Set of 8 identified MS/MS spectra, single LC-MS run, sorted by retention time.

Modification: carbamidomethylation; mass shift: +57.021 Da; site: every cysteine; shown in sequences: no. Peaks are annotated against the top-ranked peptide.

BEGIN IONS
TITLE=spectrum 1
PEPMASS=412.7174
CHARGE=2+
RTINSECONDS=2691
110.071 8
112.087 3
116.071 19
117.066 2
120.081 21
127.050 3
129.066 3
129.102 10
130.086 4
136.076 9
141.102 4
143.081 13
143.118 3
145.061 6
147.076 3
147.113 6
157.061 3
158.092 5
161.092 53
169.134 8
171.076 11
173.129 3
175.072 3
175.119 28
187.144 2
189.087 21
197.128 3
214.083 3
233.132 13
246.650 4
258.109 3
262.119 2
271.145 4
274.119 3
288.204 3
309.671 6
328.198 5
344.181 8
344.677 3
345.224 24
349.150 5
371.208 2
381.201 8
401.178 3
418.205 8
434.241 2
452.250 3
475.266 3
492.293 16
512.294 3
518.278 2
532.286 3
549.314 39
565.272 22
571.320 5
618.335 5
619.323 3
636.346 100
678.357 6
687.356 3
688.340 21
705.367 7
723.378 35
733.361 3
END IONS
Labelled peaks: 112.09 immonium R-NH3 | 117.07 internal SG-CO | 120.08 immonium F | 127.05 internal SG-H2O | 145.06 internal SG | 147.08 internal SS-CO | 157.06 internal SS-H2O | 158.09 y1-NH3+ | 161.09 a2+ | 171.08 b2-H2O+ | 175.07 internal SS | 175.12 y1+ | 189.09 b2+ | 246.65 y4++ | 258.11 b3-H2O+ | 262.12 internal GFG | 288.20 y2+ | 309.67 y6-H2O++ | 328.20 y3-NH3+ | 345.22 y3+ | 349.15 internal SGFG | 475.27 y4-NH3+ | 492.29 y4+ | 532.29 y5-NH3+ | 549.31 y5+ | 618.34 y6-H2O+ | 619.32 y6-NH3+ | 636.35 y6+ | 705.37 y7-H2O+ | 723.38 y7+
Leading candidate: TSSGFGIR (confidence 0.99)
Measured neutral mass: 823.420 Da
Residues the ladder does not order: none

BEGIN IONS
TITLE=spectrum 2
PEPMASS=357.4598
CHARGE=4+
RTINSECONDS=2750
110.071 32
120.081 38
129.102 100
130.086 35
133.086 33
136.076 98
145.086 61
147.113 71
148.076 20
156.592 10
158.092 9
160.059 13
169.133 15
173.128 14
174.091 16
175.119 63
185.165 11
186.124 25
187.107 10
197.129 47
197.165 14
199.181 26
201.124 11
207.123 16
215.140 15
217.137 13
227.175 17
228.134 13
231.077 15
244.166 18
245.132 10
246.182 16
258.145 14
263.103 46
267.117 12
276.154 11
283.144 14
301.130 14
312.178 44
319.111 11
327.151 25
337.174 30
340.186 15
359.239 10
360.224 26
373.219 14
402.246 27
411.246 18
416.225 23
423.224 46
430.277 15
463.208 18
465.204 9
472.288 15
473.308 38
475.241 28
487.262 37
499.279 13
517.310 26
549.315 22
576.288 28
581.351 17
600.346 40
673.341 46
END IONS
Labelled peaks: 110.07 immonium H | 136.08 immonium Y | 156.59 y2++ | 158.09 y1-NH3+ | 175.12 y1+ | 312.18 y2+ | 337.17 y5++ | 340.19 b3-NH3+ | 475.24 y3+ | 576.29 y4+ | 673.34 y5+
Leading candidate: KIDVGKLPTYHR (confidence 0.90)
Measured neutral mass: 1425.810 Da
Residues the ladder does not order: K1-L7

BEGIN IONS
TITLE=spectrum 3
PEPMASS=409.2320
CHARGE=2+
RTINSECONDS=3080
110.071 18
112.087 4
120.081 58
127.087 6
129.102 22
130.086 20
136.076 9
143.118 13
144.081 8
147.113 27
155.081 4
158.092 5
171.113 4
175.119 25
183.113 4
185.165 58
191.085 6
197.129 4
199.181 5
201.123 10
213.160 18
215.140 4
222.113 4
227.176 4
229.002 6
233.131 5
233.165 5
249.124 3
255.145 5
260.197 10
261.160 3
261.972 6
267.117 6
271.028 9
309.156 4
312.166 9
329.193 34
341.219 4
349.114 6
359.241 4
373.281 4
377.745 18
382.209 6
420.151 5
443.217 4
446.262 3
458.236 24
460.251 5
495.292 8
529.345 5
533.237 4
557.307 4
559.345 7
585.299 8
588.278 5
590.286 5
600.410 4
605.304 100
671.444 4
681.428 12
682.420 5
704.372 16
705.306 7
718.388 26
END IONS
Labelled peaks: 112.09 immonium R-NH3 | 120.08 immonium F | 127.09 internal GP-CO | 155.08 internal GP | 158.09 y1-NH3+ | 175.12 y1+ | 185.17 a2+ | 213.16 b2+ | 233.17 internal LF-CO | 255.15 y2-NH3+ | 261.16 internal LF | 312.17 y3-NH3+ | 329.19 y3+ | 458.24 y4+ | 588.28 y5-NH3+ | 605.30 y5+ | 718.39 y6+
Leading candidate: VLFEGPR (confidence 0.99)
Measured neutral mass: 816.449 Da
Residues the ladder does not order: G5-P6

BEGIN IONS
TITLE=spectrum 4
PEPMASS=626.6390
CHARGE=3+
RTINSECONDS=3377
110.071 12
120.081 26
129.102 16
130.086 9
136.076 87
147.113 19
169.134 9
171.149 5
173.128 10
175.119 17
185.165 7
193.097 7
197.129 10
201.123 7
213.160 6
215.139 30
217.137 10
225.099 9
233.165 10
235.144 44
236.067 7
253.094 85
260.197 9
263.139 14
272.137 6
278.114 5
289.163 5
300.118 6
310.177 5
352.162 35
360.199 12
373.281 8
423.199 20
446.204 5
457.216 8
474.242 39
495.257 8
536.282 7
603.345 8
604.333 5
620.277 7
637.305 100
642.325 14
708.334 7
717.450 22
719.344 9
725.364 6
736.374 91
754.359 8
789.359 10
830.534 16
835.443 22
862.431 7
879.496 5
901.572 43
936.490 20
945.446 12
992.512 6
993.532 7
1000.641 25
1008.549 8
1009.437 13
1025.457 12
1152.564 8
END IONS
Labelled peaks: 120.08 immonium F | 136.08 immonium Y | 173.13 internal TV-CO | 175.12 y1+ | 201.12 internal TV | 235.14 a2+ | 263.14 b2+ | 272.14 y2-NH3+ | 278.11 internal YN | 289.16 y2+ | 360.20 y3+ | 457.22 y4-NH3+ | 474.24 y4+ | 620.28 y5-NH3+ | 637.31 y5+ | 708.33 b7-H2O+ | 719.34 y6-NH3+ | 736.37 y6+ | 835.44 y7+ | 936.49 y8+ | 1025.46 b10-H2O+ | 1152.56 y10+
Leading candidate: VYGGTFTSETVVYNANR (confidence 0.99)
Measured neutral mass: 1876.895 Da
Residues the ladder does not order: V1-Y2, G3-T7, S8-E9
Probably mixed in: DHVAIGSTVLLK (2+), giving 147.11 y1+ | 253.09 b2+ | 260.20 y2+ | 352.16 b3+ | 373.28 y3+ | 423.20 b4+ | 536.28 b5+ | 717.45 y7+ | 830.53 y8+ | 901.57 y9+ | 993.53 b10+ | 1000.64 y10+

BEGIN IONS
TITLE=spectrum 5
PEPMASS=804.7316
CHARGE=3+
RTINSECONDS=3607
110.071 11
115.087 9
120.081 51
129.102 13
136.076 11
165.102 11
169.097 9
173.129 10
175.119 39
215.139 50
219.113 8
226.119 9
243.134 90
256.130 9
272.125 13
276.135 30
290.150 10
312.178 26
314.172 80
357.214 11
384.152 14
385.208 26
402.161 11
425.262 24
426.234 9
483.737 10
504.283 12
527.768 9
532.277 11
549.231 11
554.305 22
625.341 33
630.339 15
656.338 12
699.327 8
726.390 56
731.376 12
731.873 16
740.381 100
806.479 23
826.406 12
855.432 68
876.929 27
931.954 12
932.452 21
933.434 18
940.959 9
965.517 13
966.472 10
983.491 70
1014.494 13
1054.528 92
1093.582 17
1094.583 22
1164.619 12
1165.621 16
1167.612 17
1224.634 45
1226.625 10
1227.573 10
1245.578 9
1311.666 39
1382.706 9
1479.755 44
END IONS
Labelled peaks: 110.07 immonium H | 120.08 immonium F | 169.10 internal PA | 175.12 y1+ | 215.14 a2+ | 219.11 internal AF | 243.13 b2+ | 256.13 internal PAS | 272.13 internal EAA | 276.14 internal FQ | 290.15 internal AAF | 312.18 y2+ | 314.17 b3+ | 357.21 a4+ | 385.21 b4+ | 402.16 internal QTGD | 425.26 y3+ | 426.23 internal PASGL | 483.74 y8-NH3++ | 504.28 a5+ | 527.77 y9++ | 532.28 b5+ | 554.31 y4+ | 625.34 y5+ | 656.34 y12++ | 726.39 y6+ | 731.38 y14-H2O++ | 731.87 y14-NH3++ | 740.38 y14++ | 826.41 y16++ | 855.43 y7+ | 876.93 y17++ | 931.95 y18-H2O++ | 932.45 y18-NH3++ | 933.43 b9+ | 940.96 y18++ | 966.47 y8-NH3+ | 983.49 y8+ | 1014.49 y19++ | 1054.53 y9+ | 1167.61 y10+ | 1224.63 y11+ | 1227.57 b13-H2O+ | 1245.58 b13+ | 1311.67 y12+ | 1382.71 y13+ | 1479.76 y14+
Leading candidate: LEAAFQTGDPASGLAQETAELHR (confidence 0.99)
Measured neutral mass: 2411.173 Da
Residues the ladder does not order: L1-E2, G8-D9

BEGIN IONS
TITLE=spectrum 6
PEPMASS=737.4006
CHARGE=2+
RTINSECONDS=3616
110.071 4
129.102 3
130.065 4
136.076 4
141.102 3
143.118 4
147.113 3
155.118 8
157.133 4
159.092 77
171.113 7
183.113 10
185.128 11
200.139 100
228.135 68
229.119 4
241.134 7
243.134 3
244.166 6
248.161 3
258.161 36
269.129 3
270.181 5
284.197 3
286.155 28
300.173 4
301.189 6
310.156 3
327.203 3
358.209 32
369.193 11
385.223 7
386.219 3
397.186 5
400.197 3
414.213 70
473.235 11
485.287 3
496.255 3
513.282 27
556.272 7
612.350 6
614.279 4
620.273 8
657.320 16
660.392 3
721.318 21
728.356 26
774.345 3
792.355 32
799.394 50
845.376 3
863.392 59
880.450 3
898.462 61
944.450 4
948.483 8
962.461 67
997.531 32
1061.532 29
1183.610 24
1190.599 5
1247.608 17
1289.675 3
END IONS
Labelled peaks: 129.10 y1-H2O+ | 147.11 y1+ | 157.13 a2+ | 185.13 b2+ | 248.16 y2+ | 284.20 b3+ | 386.22 y7-NH3++ | 660.39 y6+ | 948.48 y8+ | 1190.60 y10+ | 1289.68 y11+
Leading candidate: IAVELCQEGLITK (confidence 0.90)
Measured neutral mass: 1472.787 Da
Residues the ladder does not order: I1-A2, E4-L5, C6-Q7, E8-I11

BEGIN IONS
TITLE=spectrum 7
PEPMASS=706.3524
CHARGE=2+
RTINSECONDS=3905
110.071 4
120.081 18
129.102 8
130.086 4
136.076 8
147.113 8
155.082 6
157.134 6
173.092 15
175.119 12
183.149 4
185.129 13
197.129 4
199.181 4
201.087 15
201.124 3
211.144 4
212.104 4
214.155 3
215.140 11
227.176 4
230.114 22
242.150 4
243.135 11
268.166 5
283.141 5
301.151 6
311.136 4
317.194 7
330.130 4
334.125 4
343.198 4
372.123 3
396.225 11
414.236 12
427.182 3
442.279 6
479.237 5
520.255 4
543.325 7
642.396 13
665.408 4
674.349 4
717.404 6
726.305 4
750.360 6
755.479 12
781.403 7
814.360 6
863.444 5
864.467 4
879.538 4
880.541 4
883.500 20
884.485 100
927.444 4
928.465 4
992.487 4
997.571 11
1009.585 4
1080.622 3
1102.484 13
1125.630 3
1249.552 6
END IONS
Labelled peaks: 136.08 immonium Y | 175.12 y1+ | 215.14 a2+ | 243.14 b2+ | 520.26 y4+ | 674.35 parent-CH4SO++ | 750.36 y6-CH4SO+ | 814.36 y6+ | 863.44 y7-CH4SO+ | 927.44 y7+ | 992.49 y8-CH4SO+
Leading candidate: EILELYMPM[Oxidation]TR (confidence 0.85)
Measured neutral mass: 1410.690 Da
Residues the ladder does not order: E1-I2, L3-E4, Y6-M7, P8-T10

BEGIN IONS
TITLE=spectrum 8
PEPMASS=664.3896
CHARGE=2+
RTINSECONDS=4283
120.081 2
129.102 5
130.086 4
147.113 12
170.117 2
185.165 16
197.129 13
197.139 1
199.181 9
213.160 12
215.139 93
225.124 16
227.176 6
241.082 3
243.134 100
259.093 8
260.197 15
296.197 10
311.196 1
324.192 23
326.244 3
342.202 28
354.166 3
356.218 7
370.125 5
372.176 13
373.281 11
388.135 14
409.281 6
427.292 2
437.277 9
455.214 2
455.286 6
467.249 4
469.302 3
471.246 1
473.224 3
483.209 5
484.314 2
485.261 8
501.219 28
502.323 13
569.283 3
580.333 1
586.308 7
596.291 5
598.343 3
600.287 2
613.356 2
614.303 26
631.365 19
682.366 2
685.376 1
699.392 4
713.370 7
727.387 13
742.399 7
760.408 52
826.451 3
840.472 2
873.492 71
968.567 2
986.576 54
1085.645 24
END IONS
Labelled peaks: 129.10 y1-H2O+ | 130.09 y1-NH3+ | 147.11 y1+ | 185.17 internal LV-CO | 199.18 internal LL-CO | 213.16 internal LV | 215.14 a2+ | 225.12 b2-H2O+ | 227.18 internal LL | 241.08 internal EE-H2O | 243.13 b2+ | 259.09 internal EE | 260.20 y2+ | 324.19 b3-H2O+ | 326.24 internal LVL | 342.20 b3+ | 354.17 internal LEE-H2O | 356.22 internal LLE | 370.13 internal EEE-H2O | 372.18 internal LEE | 373.28 y3+ | 388.14 internal EEE | 427.29 a4+ | 437.28 b4-H2O+ | 455.29 b4+ | 484.31 y4-H2O+ | 485.26 internal LLEE | 501.22 internal LEEE | 502.32 y4+ | 613.36 y5-H2O+ | 631.37 y5+ | 742.40 y6-H2O+ | 760.41 y6+ | 826.45 b7+ | 873.49 y7+ | 968.57 y8-H2O+ | 986.58 y8+ | 1085.65 y9+
Leading candidate: ELVLLEEEILK (confidence 0.99)
Measured neutral mass: 1326.765 Da
Residues the ladder does not order: E1-L2

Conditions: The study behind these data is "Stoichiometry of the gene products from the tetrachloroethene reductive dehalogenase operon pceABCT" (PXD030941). Sample organism: Dehalobacter restrictus. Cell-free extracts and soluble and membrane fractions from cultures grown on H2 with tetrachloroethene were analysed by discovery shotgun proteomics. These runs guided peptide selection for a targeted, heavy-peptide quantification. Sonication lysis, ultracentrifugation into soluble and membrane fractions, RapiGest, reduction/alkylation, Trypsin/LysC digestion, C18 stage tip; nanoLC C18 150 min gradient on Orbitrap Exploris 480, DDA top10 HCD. Enzymatic digestion was performed using trypsin. These are HCD spectra acquired on Orbitrap Exploris 480.